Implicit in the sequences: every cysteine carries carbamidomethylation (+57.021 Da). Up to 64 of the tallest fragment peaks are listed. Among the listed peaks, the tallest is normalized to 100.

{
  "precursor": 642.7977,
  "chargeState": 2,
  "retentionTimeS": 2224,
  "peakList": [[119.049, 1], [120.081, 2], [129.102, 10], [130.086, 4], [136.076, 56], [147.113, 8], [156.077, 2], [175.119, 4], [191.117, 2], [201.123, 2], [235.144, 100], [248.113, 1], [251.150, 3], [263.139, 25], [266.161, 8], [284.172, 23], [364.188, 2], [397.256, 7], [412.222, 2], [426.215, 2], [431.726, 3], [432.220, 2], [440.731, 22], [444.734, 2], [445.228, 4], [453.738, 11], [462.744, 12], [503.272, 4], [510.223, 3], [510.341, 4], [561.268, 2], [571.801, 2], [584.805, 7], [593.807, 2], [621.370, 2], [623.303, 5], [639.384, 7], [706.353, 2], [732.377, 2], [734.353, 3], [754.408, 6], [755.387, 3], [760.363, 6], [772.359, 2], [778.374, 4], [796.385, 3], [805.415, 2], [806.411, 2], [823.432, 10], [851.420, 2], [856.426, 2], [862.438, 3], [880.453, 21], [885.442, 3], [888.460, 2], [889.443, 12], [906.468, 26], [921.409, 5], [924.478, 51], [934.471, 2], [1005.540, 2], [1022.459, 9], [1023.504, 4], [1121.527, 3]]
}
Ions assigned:
m/z 147.113: y1 +K
m/z 284.172: y2 +H
m/z 397.256: y3 +L
m/z 510.341: y4 +L
m/z 639.384: y5 +E
m/z 754.408: y6 +D
m/z 921.409: y7 +S(ph)
m/z 1022.459: y8 +T
m/z 1121.527: y9 +V
m/z 561.268: y9^2
m/z 263.139: b2 +YV
m/z 364.188: b3 +T
m/z 129.102: y1-18
m/z 130.086: y1-17
m/z 266.161: y2-18
m/z 621.370: y5-18
m/z 823.432: y7-98
m/z 412.222: y7-98^2
m/z 924.478: y8-98
m/z 462.744: y8-98^2
m/z 235.144: a2
m/z 593.807: prec-98^2
m/z 201.123: internal-VT
m/z 251.150: internal-LH
m/z 136.076: immonium Y
Best candidate: YVTS(ph)DELLHK
Conf.: confident, 99%
Theoretical neutral mass: 1283.5799 Da | Intensity explained: 66% | Bonds covered: 9 of 9 | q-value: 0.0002 | Protein match: Prickle-like protein 2 (Prickle2, Q80Y24) | Position in protein: 804-813 | Order not fixed by the main ion series: none

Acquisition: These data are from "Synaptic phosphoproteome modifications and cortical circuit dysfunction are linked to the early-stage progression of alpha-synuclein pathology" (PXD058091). The sample was taken from Mus musculus. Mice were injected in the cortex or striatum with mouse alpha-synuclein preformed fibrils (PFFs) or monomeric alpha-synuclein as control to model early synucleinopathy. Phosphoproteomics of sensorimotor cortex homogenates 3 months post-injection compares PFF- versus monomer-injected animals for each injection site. Proteins were digested with trypsin. Instrument = Orbitrap Fusion Lumos; fragmentation = HCD.